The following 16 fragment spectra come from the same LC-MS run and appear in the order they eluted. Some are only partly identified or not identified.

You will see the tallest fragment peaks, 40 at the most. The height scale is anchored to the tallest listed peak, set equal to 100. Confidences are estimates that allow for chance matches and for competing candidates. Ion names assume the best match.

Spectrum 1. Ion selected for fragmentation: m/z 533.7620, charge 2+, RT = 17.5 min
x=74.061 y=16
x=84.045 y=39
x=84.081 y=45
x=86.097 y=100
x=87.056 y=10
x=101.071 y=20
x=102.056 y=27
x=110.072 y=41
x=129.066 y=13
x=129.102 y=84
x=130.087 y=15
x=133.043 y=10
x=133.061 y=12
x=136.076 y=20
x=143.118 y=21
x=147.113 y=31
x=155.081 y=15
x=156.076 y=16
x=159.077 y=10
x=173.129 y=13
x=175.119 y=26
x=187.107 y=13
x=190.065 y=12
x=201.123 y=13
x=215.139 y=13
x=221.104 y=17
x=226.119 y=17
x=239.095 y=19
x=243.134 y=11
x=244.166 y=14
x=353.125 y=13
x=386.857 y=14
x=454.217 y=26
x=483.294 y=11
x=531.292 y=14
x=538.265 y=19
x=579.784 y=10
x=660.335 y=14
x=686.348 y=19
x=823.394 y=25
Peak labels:
* 175.119 = y1 +R
* 823.394 = y6
* 226.119 = b2-18
* 84.045 = Imm-E-18
* 84.081 = Imm-K-17
* 86.097 = Imm-L/I
* 87.056 = Imm-N
* 102.056 = Imm-E
* 136.076 = Imm-Y
Peptide: DKNEEIYR
Confidence: favoured
Measured neutral mass: 1065.509 Da

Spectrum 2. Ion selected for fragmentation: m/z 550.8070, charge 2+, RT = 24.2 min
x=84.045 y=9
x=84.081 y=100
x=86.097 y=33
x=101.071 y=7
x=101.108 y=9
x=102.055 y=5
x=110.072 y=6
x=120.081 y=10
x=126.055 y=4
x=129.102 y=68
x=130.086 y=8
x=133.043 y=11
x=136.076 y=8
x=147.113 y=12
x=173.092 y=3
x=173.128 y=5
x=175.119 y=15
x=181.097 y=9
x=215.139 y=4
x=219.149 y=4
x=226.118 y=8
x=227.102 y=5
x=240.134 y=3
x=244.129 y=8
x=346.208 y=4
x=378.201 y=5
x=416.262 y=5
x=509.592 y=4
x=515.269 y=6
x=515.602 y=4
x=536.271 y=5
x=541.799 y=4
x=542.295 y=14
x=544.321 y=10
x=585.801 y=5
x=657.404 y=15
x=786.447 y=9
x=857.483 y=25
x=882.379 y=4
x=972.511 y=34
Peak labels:
* 175.119 = y1 +R
* 416.262 = y3 +QL
* 544.321 = y4 +Q
* 657.404 = y5 +L
* 786.447 = y6 +E
* 857.483 = y7 +A
* 972.511 = y8 +D
* 244.129 = b2 +KD
* 226.118 = b2-18
* 227.102 = b2-17
* 101.108 = a1
* 541.799 = parent-18(2+)
* 542.295 = parent-17(2+)
* 84.045 = Imm-E-18
* 84.081 = Imm-K-17
* 86.097 = Imm-L/I
* 101.071 = Imm-Q
* 102.055 = Imm-E
Peptide: KDAELQQLR
Confidence: secure
Molecular formula: C46H81N15O16
Precursor mass error: +0.8 ppm
Backbone bonds with an ion: 7 of 8
Species: Giardia intestinalis
Measured neutral mass: 1099.599 Da

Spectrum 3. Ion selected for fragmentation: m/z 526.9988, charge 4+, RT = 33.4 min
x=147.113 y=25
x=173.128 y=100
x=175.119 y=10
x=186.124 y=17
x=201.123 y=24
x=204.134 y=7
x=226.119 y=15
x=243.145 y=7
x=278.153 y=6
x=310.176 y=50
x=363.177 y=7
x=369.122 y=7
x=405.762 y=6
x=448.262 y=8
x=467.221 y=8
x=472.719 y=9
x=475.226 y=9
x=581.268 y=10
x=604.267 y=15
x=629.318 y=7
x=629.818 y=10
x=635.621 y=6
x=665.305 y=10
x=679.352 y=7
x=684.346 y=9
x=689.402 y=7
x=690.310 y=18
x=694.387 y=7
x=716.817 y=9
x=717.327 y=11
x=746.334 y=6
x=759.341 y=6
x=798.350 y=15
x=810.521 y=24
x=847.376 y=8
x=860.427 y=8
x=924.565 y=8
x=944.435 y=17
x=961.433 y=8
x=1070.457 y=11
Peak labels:
* 147.113 = y1 +K
* 310.176 = y2 +Y
* 746.334 = y6
* 847.376 = y7 +T
* 944.435 = y8 +P
* 472.719 = y8(2+)
* 690.310 = y12(2+)
* 635.621 = y16(3+)
* 201.123 = b2 +TV
* 581.268 = b10(2+)
* 173.128 = a2
* 226.119 = internal-PQ
* 363.177 = internal-PQH
Peptide: TVYPQHPSNHPTAYSDYK
Confidence: probable
Molecular formula: C95H133N25O30
Precursor mass error: +0.5 ppm
Backbone bonds with an ion: 7 of 17
Species: Giardia intestinalis
Measured neutral mass: 2103.966 Da

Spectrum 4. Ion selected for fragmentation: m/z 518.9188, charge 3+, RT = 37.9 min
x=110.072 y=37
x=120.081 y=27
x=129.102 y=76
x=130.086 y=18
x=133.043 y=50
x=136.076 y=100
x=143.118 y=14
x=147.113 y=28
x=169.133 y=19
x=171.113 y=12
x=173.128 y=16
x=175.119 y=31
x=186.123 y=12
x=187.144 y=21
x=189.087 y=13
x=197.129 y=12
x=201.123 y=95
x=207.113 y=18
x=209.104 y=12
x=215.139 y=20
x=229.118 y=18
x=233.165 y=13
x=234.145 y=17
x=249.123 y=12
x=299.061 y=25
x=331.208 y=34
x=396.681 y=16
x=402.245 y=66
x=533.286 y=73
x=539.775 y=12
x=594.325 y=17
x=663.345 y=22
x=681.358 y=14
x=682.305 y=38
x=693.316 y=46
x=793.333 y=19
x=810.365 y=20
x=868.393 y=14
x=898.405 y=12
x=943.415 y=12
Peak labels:
* 175.119 = y1 +R
* 331.208 = y3 +GV
* 402.245 = y4 +A
* 533.286 = y5 +M
* 693.316 = y6 +C[Carbamidomethyl]
* 943.415 = y8 +SY
* 594.325 = b6-18
* 681.358 = b7-18
* 682.305 = b13-17(2+)
* 133.043 = Imm-C(cam)
* 136.076 = Imm-Y
Peptide: ETGKPVSYC[Carbamidomethyl]MAGVR
Confidence: probable
Molecular formula: C65H107N19O21S2
Precursor mass error: +1.0 ppm
Backbone bonds with an ion: 6 of 13
Species: Giardia intestinalis
Measured neutral mass: 1553.735 Da

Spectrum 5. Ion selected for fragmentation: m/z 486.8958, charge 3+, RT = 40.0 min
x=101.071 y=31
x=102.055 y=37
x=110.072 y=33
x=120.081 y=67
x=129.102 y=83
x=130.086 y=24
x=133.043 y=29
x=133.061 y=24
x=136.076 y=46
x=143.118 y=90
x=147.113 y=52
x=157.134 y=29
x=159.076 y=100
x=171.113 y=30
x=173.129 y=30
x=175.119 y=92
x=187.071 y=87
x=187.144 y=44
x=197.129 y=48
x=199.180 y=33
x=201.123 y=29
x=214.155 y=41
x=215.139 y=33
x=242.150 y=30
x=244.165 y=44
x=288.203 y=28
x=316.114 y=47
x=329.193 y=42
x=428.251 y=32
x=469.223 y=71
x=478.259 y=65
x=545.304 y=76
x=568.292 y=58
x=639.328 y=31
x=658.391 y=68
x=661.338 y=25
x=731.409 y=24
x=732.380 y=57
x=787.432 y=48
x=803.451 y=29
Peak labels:
* 175.119 = y1 +R
* 469.223 = y3 +MY
* 568.292 = y4 +V
* 639.328 = y5 +A
* 133.043 = Imm-C(cam)
* 136.076 = Imm-Y
Peptide: KLDTSDC[Carbamidomethyl]AVMYR
Confidence: probable
Molecular formula: C60H99N17O21S2
Precursor mass error: +0.9 ppm
Backbone bonds with an ion: 4 of 11
Species: Giardia intestinalis
Measured neutral mass: 1457.666 Da

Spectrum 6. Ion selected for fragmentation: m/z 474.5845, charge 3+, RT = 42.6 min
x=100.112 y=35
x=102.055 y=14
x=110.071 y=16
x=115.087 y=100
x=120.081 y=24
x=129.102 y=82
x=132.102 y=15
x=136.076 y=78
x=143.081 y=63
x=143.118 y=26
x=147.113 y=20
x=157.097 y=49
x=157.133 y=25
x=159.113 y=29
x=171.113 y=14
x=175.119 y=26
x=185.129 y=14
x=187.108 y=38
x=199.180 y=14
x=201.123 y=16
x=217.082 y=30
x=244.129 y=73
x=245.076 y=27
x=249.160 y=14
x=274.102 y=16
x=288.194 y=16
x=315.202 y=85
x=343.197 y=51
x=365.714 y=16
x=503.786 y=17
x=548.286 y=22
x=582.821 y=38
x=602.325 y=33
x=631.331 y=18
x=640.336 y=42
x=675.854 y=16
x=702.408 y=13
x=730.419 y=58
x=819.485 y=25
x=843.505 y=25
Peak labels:
* 175.119 = y1 +R
* 602.325 = y5
* 730.419 = y6 +K
* 365.714 = y6(2+)
* 843.505 = y7 +I
* 503.786 = y8(2+) +Y
* 582.821 = y10(2+) +GT
* 640.336 = y11(2+) +D
* 675.854 = y12(2+) +A
* 143.081 = b2 +AA
* 631.331 = y11-18(2+)
* 115.087 = a2
* 274.102 = internal-DGT
* 102.055 = Imm-E
* 136.076 = Imm-Y
Peptide: AADGTYIKEQLGR
Confidence: secure
Molecular formula: C61H100N18O21
Precursor mass error: +0.4 ppm
Backbone bonds with an ion: 8 of 12
Species: Giardia intestinalis
Measured neutral mass: 1420.732 Da

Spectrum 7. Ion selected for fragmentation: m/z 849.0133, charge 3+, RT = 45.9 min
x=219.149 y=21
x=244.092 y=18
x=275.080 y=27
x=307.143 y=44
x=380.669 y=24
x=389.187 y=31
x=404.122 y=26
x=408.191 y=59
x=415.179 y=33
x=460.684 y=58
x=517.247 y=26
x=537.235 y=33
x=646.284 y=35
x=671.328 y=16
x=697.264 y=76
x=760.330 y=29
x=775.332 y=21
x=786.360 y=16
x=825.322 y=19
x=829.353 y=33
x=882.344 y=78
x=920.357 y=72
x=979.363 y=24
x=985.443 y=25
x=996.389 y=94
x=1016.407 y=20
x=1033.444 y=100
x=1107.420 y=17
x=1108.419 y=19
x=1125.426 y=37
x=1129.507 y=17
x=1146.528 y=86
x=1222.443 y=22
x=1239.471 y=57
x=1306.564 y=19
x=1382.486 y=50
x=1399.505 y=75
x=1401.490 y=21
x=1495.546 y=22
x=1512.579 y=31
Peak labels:
* 307.143 = y2 +C[Carbamidomethyl]K
* 408.191 = y3 +T
* 537.235 = y4 +E
* 697.264 = y5 +C[Carbamidomethyl]
* 825.322 = y6 +Q
* 882.344 = y7 +G
* 996.389 = y8 +N
* 1125.426 = y9 +E
* 1239.471 = y10 +N
* 1399.505 = y11 +C[Carbamidomethyl]
* 1512.579 = y12 +L
* 517.247 = b4
* 646.284 = b5 +E
* 760.330 = b6 +N
* 380.669 = b6(2+)
* 920.357 = b7 +C[Carbamidomethyl]
* 460.684 = b7(2+)
* 1033.444 = b8 +L
* 1146.528 = b9 +L
* 1306.564 = b10 +C[Carbamidomethyl]
* 775.332 = b12(2+) +NE
* 979.363 = y8-17
* 1107.420 = y9-18
* 1222.443 = y10-17
* 1382.486 = y11-17
* 1495.546 = y12-17
* 1016.407 = b8-17
* 1129.507 = b9-17
* 244.092 = internal-EN
* 275.080 = internal-NC[Carbamidomethyl]
* 404.122 = internal-ENC[Carbamidomethyl]
* 1108.419 = y9-18 isotope
Peptide: KC[Carbamidomethyl]EVENC[Carbamidomethyl]LLC[Carbamidomethyl]NENGQC[Carbamidomethyl]ETC[Carbamidomethyl]K
Confidence: secure
Molecular formula: C97H161N31O39S5
Precursor mass error: +0.4 ppm
Backbone bonds with an ion: 15 of 19
Species: Giardia intestinalis
Measured neutral mass: 2544.018 Da

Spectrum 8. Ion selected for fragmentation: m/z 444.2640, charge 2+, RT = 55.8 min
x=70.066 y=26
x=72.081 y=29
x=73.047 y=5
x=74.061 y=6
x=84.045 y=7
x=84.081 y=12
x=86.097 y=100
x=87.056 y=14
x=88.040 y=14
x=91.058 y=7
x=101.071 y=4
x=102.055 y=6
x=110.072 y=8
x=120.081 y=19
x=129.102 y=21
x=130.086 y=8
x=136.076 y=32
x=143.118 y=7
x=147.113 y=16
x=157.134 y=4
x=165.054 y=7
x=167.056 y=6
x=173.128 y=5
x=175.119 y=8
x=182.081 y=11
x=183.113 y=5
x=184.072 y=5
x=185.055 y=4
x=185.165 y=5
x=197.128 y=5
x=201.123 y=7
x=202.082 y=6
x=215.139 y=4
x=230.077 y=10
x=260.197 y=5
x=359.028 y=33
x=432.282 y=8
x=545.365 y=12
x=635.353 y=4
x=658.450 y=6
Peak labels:
* 147.113 = y1 +K
* 260.197 = y2 +I
* 432.282 = y4 +TA
* 545.365 = y5 +L
* 658.450 = y6 +L
* 230.077 = b2 +ND
* 129.102 = y1-18
* 130.086 = y1-17
* 87.056 = a1
* 202.082 = a2
* 74.061 = Imm-T
* 84.081 = Imm-K-17
* 86.097 = Imm-L/I
* 88.040 = Imm-D
Peptide: NDLLTAIK
Confidence: secure
Molecular formula: C39H70N10O13
Precursor mass error: +1.2 ppm
Backbone bonds with an ion: 5 of 7
Species: Giardia intestinalis
Measured neutral mass: 886.513 Da

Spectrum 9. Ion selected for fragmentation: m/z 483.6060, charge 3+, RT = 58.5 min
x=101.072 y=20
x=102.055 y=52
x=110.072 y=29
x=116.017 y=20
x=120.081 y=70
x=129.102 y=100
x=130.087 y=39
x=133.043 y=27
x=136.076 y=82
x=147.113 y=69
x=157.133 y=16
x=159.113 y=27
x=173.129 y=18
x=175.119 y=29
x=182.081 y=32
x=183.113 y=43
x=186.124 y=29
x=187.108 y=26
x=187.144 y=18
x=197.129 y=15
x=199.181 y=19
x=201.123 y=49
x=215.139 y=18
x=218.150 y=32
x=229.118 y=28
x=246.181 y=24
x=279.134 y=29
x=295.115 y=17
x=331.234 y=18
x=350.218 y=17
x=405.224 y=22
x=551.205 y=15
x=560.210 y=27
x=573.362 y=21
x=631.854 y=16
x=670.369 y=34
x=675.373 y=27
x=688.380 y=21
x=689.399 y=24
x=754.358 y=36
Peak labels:
* 147.113 = y1 +K
* 246.181 = y2 +V
* 173.129 = y3(2+) +V
* 631.854 = y11(2+)
* 675.373 = y12(2+) +S
* 187.108 = b2 +VS
* 129.102 = y1-18
* 130.087 = y1-17
* 215.139 = y4-17(2+)
* 159.113 = a2
* 102.055 = Imm-E
Peptide: VSSDKMEILTVVK
Confidence: probable
Molecular formula: C63H113N15O21S
Precursor mass error: +0.4 ppm
Backbone bonds with an ion: 5 of 12
Species: Giardia intestinalis
Measured neutral mass: 1447.796 Da

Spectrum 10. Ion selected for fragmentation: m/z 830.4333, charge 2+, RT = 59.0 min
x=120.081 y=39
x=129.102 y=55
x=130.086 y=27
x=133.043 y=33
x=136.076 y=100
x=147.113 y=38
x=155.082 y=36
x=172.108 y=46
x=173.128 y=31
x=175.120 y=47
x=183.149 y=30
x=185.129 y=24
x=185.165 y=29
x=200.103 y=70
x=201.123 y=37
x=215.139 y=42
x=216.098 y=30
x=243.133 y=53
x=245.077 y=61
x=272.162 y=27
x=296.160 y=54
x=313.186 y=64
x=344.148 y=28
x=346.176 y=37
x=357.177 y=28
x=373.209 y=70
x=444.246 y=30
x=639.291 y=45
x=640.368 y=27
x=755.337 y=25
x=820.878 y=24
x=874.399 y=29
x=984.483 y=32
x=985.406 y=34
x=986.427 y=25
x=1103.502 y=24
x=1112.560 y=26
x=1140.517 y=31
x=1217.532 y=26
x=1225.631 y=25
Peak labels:
* 147.113 = y1 +K
* 373.209 = y3 +PE
* 444.246 = y4 +A
* 640.368 = y6 +PV
* 1112.560 = y10
* 129.102 = y1-18
* 130.086 = y1-17
* 346.176 = b3-18
* 272.162 = internal-SLA
* 313.186 = internal-ALQ
* 136.076 = Imm-Y
Peptide: YSLALQESQPVAPEK
Confidence: secure
Molecular formula: C74H118N18O25
Precursor mass error: +0.3 ppm
Backbone bonds with an ion: 5 of 14
Species: Giardia intestinalis
Measured neutral mass: 1658.852 Da

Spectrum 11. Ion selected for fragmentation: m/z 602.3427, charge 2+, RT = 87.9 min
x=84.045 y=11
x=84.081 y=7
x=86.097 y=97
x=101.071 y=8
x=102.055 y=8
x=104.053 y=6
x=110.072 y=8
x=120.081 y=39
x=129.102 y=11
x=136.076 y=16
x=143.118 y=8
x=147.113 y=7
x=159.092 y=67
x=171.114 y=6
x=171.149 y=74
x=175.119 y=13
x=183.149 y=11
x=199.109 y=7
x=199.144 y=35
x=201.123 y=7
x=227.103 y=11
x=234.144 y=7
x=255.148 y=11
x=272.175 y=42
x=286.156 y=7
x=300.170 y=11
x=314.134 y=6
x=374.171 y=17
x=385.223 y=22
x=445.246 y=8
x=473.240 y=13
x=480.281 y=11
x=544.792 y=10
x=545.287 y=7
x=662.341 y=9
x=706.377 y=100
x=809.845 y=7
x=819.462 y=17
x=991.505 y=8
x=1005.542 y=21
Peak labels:
* 147.113 = y1 +K
* 234.144 = y2 +S
* 480.281 = y4 +FV
* 706.377 = y6 +PE
* 819.462 = y7 +I
* 1005.542 = y8 +W
* 199.144 = b2 +VV
* 385.223 = b3 +W
* 129.102 = y1-18
* 171.149 = a2
* 199.109 = internal-PE-28
* 227.103 = internal-PE
* 272.175 = internal-WI-28
* 286.156 = internal-VW
* 300.170 = internal-WI
* 374.171 = internal-PEF
* 473.240 = internal-PEFV
* 84.045 = Imm-E-18
* 84.081 = Imm-K-17
* 86.097 = Imm-L/I
* 102.055 = Imm-E
* 120.081 = Imm-F
* 159.092 = Imm-W
Peptide: VVWIPEFVSK
Confidence: secure
Molecular formula: C60H90N12O14
Precursor mass error: +0.7 ppm
Backbone bonds with an ion: 6 of 9
Species: Giardia intestinalis
Measured neutral mass: 1202.671 Da

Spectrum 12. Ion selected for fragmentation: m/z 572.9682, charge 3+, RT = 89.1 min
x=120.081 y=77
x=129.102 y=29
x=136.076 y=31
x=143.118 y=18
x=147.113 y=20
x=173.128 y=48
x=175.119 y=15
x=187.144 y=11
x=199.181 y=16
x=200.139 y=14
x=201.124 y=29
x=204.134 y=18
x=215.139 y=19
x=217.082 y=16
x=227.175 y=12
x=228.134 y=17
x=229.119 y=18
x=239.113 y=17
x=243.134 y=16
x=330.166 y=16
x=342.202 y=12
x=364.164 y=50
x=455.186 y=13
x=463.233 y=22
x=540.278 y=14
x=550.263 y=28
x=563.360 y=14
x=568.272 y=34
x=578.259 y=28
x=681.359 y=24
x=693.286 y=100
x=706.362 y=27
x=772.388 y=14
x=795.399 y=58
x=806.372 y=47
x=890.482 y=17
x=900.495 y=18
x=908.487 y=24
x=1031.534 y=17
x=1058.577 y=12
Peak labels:
* 147.113 = y1 +K
* 706.362 = y6
* 890.482 = y8 +AL
* 1058.577 = y10 +PA
* 201.124 = b2 +SL
* 129.102 = y1-18
* 173.128 = a2
Peptide: SLSELEPAALTEELSK
Confidence: probable
Molecular formula: C74H125N17O29
Precursor mass error: -0.1 ppm
Backbone bonds with an ion: 5 of 15
Species: Giardia intestinalis
Measured neutral mass: 1715.883 Da

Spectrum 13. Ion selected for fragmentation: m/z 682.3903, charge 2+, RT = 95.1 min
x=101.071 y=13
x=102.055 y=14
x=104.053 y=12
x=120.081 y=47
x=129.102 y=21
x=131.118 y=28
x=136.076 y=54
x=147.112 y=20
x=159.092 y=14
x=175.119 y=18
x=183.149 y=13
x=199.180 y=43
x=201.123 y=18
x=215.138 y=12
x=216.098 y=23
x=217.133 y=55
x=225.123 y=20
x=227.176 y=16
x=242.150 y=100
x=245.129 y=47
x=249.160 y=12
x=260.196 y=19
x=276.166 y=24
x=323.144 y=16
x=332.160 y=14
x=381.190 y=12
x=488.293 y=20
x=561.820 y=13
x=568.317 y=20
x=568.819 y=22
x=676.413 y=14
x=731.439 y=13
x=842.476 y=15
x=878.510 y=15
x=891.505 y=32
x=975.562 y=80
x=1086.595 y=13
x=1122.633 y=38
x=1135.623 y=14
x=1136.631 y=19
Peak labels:
* 175.119 = y1 +R
* 731.439 = y7
* 878.510 = y8 +F
* 975.562 = y9 +P
* 1122.633 = y10 +F
* 561.820 = y10(2+)
* 242.150 = b2 +LQ
* 225.123 = b2-17
* 101.071 = Imm-Q
* 120.081 = Imm-F
Peptide: LQFPFATTGLIR
Confidence: probable
Molecular formula: C65H102N16O16
Precursor mass error: +0.1 ppm
Backbone bonds with an ion: 5 of 11
Species: Giardia intestinalis
Measured neutral mass: 1362.766 Da

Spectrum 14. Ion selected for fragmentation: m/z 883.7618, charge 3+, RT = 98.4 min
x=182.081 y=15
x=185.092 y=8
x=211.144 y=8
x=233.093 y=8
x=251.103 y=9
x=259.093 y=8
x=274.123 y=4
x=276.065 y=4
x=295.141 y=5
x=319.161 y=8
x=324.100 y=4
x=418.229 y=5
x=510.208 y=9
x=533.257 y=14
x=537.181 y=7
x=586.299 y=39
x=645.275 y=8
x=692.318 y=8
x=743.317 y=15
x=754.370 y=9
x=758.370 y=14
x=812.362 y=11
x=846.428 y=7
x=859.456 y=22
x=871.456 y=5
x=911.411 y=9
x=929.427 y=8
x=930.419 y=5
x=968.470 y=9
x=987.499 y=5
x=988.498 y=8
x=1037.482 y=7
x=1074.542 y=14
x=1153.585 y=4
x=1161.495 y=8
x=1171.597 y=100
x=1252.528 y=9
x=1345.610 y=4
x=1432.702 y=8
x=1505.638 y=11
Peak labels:
* 319.161 = y3 +DGK
* 418.229 = y4 +V
* 533.257 = y5 +D
* 859.456 = y9
* 987.499 = y10 +Q
* 1074.542 = y11 +S
* 1171.597 = y12 +P
* 586.299 = y12(2+)
* 743.317 = b8
* 929.427 = b10 +SV
* 1252.528 = b12 +YC[Carbamidomethyl]
* 1153.585 = y12-18
* 911.411 = b10-18
* 185.092 = internal-PS
* 211.144 = internal-LP
* 259.093 = internal-EE
* 274.123 = internal-C[Carbamidomethyl]L
* 324.100 = internal-YC[Carbamidomethyl]
Peptide: AAEEGDAVSVYC[Carbamidomethyl]LLPSQGGLVDVDGK
Confidence: probable
Molecular formula: C113H181N29O42S
Precursor mass error: -0.1 ppm
Backbone bonds with an ion: 10 of 25
Species: Giardia intestinalis
Measured neutral mass: 2648.264 Da

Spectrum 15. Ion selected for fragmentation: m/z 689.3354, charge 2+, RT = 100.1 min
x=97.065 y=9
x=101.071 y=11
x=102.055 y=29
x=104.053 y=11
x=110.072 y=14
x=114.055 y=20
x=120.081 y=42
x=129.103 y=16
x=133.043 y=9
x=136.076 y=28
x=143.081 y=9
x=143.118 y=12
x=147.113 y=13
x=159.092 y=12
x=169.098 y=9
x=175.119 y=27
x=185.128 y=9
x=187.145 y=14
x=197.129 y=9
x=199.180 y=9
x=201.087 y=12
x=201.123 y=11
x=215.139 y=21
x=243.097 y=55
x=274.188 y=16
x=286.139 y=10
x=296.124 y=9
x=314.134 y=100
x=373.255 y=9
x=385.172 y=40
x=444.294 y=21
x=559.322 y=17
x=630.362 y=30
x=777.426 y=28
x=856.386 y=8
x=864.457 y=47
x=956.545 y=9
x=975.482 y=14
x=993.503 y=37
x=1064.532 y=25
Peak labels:
* 175.119 = y1 +R
* 274.188 = y2 +V
* 373.255 = y3 +V
* 444.294 = y4 +A
* 559.322 = y5 +D
* 630.362 = y6 +A
* 777.426 = y7 +F
* 864.457 = y8 +S
* 993.503 = y9 +E
* 1064.532 = y10 +A
* 114.055 = b1 +[Acetyl]-A
* 243.097 = b2 +E
* 314.134 = b3 +A
* 385.172 = b4 +A
* 975.482 = y9-18
* 296.124 = b3-18
* 286.139 = a3
* 143.081 = internal-AA
* 201.087 = internal-EA
* 102.055 = Imm-E
* 120.081 = Imm-F
Peptide: [Acetyl]-AEAAESFADAVVR
Confidence: secure
Molecular formula: C59H92N16O22
Precursor mass error: -0.7 ppm
Backbone bonds with an ion: 12 of 12
Species: Giardia intestinalis
Measured neutral mass: 1376.656 Da

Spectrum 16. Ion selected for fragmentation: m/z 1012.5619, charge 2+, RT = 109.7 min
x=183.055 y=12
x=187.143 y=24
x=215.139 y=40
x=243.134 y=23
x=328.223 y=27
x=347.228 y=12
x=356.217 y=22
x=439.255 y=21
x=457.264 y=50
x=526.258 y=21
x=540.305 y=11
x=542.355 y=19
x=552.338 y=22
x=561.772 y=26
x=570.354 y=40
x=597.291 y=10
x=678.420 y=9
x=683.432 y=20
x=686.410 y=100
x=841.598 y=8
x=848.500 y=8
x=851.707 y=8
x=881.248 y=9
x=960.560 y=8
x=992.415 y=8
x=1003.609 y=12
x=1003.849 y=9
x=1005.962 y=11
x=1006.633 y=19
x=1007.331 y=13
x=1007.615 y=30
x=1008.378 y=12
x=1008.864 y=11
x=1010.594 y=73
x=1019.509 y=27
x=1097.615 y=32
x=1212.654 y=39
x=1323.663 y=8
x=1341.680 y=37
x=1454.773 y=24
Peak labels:
* 347.228 = y3 +TVK
* 686.410 = y6 +PIE
* 1010.594 = y10
* 1097.615 = y11 +S
* 1212.654 = y12 +D
* 1341.680 = y13 +E
* 1454.773 = y14 +I
* 215.139 = b2 +TL
* 328.223 = b3 +L
* 457.264 = b4 +E
* 570.354 = b5 +L
* 683.432 = b6 +I
* 540.305 = y11-18(2+)
* 1323.663 = y13-18
* 439.255 = b4-18
* 552.338 = b5-18
* 187.143 = a2
* 542.355 = a5
* 243.134 = internal-LE
* 356.217 = internal-LLE
Peptide: TLLELIEDSPGGIPIETVK
Confidence: secure
Molecular formula: C91H154N20O31
Precursor mass error: +0.2 ppm
Backbone bonds with an ion: 10 of 18
Species: Giardia intestinalis
Measured neutral mass: 2023.109 Da

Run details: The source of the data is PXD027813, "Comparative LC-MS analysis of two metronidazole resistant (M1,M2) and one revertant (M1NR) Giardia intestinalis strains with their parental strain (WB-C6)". Sample: Giardia lamblia ATCC 50803. Proteomic comparison of two UV-mutagenesis-derived, in vitro selected metronidazole-resistant Giardia intestinalis lines (M1, M2) and a spontaneous sensitive revertant (M1NR) with their parental line WB-C6, to find changes underlying metronidazole resistance. Four replicates per line were grown without metronidazole; M1 was also grown with 20 µM metronidazole. Sample details: material: trophozoite cells; medium: TYI-S-33; strain: WB-C6; genotype: parental, metronidazole sensitive. Peptides were produced with trypsin as the protease. Instrument: Q Exactive Plus (fragmentation by HCD).